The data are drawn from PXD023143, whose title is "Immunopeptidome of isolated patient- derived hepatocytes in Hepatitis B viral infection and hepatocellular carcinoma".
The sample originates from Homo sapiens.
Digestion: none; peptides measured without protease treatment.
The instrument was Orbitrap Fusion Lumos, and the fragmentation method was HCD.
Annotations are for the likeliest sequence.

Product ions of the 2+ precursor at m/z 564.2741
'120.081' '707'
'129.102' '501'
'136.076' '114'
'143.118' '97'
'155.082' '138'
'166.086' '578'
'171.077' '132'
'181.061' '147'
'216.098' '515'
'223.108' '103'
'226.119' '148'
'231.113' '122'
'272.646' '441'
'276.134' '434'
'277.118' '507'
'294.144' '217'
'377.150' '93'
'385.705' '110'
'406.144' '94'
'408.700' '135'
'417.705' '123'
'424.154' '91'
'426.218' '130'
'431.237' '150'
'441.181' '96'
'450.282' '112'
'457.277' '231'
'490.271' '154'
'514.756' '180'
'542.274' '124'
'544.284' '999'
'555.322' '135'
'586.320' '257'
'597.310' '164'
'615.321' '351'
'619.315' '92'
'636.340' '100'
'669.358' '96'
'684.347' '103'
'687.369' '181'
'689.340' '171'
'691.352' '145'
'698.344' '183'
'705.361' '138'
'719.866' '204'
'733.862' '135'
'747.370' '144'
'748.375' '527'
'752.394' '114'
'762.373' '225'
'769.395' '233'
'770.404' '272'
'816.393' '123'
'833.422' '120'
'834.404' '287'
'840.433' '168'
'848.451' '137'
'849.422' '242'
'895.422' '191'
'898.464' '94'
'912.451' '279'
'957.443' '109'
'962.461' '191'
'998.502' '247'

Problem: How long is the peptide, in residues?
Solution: 9 residues long.

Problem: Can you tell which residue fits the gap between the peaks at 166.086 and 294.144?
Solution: A difference of 128.058 is observed; it matches glutamine (Q), residue mass 128.059.

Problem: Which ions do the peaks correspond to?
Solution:
- 166.086: y1 +F
- 294.144: y2 +Q
- 441.181: y3 +M[Oxidation]
- 912.451: y7
- 216.098: b2 +SQ
- 457.277: b4 +KI
- 586.320: b5 +E
- 687.369: b6 +T
- 834.404: b7 +M[Oxidation]
- 417.705: b7 2+
- 962.461: b8 +Q
- 276.134: y2-H2O
- 277.118: y2-NH3
- 424.154: y3-NH3
- 848.451: y7-CH4SO
- 895.422: y7-NH3
- 669.358: b6-H2O
- 770.404: b7-CH4SO
- 816.393: b7-H2O
- 408.700: b7-H2O 2+
- 898.464: b8-CH4SO
- 377.150: internal TM[Oxidation]Q
- 120.081: F immonium

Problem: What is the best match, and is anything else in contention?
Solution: SQKIETM[Oxidation]QF (99%)